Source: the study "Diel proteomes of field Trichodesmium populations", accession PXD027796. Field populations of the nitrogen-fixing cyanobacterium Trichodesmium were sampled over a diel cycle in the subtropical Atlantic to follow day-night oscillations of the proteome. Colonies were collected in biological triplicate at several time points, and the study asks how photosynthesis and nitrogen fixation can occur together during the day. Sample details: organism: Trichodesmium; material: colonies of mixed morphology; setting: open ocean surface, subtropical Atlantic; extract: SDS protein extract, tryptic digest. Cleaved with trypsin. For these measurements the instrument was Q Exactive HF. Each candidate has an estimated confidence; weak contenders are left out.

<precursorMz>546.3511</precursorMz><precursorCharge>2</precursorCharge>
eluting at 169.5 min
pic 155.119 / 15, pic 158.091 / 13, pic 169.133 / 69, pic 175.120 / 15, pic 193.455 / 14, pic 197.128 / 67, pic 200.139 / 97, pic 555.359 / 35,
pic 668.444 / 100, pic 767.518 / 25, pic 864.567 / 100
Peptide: NIPVLGILPR
Chance of being right: 99%
Precursor error: +1.3 ppm | Share of listed intensity explained: 95% | Cleavages seen: 5 of 9 | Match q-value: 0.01 | Stretches of unproven order: N1-I2, G6-P9
Explained peaks: y1 +R at 175.120; y5 at 555.359; y6 +L at 668.444; y7 +V at 767.518; y8 +P at 864.567; y1-17 at 158.091; a2 at 200.139; internal PV-28 at 169.133; internal PV at 197.128